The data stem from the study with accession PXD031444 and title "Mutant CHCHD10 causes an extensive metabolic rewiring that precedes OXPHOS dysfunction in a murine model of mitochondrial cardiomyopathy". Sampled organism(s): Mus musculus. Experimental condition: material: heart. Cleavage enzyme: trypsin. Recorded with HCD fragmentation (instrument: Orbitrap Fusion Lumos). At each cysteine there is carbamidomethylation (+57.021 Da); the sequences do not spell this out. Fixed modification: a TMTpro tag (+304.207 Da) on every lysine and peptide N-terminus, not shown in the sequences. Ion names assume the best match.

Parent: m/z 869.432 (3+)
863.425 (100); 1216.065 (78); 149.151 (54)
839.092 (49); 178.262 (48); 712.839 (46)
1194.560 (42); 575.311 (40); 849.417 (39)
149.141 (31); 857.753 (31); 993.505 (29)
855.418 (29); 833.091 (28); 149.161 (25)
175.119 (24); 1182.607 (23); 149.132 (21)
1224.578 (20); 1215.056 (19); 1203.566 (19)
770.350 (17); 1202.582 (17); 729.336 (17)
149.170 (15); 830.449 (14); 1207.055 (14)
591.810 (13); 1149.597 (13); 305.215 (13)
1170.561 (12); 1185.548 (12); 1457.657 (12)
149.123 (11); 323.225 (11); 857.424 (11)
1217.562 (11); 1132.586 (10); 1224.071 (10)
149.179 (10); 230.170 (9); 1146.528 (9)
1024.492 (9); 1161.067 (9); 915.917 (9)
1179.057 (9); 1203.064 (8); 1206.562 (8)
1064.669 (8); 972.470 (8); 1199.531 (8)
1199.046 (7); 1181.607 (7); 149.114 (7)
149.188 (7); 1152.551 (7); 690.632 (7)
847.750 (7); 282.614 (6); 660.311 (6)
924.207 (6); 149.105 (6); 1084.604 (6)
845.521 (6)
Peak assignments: 175.119 is y1 +R, 830.449 is y7, 993.505 is y8 +Y, 575.311 is y9++ +R, 712.839 is y11++ +CD, 770.350 is y12++ +D, 1182.607 is b7, 591.810 is b7++, 1457.657 is b9 +CD, 729.336 is b9++, 1152.551 is b16++, 1132.586 is y9-NH3, 915.917 is b12-NH3++, 972.470 is b13-NH3++, 863.425 is p-H2O+++, 305.215 is cleaved tag
Match: YNISREDCDRYALQSQQR, good
Elemental formula: C102[13C]7H173N33[15N]2O37S
Monoisotopic mass: 2605.2628 Da
Share of listed intensity explained: 31%
Protein: 3-ketoacyl-CoA thiolase, mitochondrial (Acaa2, Q8BWT1)
Location: 172-189
Neutral mass: 2605.274 Da
Order taken from the database: Y1-E6, C8-D9, A12-Q16